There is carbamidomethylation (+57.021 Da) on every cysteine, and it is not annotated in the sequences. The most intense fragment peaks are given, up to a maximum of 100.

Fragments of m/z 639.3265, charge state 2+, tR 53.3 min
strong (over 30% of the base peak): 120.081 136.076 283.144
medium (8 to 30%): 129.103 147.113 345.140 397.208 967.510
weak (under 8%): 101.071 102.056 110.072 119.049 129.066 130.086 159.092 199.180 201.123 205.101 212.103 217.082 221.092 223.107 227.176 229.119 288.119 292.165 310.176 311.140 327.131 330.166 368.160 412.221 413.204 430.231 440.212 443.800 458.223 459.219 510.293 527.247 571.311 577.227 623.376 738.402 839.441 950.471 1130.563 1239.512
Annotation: 120.08: F immonium, 136.08: Y immonium, 283.14: a2, 397.21: y3, 967.51: y9, 147.11: y1, 129.10: y1-H2O, 345.14: internal GATD, 310.18: y2, 510.29: y4, 130.09: y1-NH3, 368.16: b3, 311.14: b2, 330.17: internal TDI, 221.09: internal YG, 217.08: internal TD, 623.38: y5, 129.07: internal GA, 201.12: internal IS, 1130.56: y10, 229.12: internal DI, 738.40: y6, 101.07: internal GA-CO, 227.18: internal II, 950.47: b9-H2O, 288.12: internal ATD, 292.17: y2-H2O, 199.18: internal II-CO
Top candidate: FYGATDIISYK
ID confidence: very strong, 99%
Monoisotopic mass: 1276.6340 Da
Intensity explained: 87%

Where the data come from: Sample details: material: cell pellet. Proteolysis: trypsin. Data acquired on Q Exactive.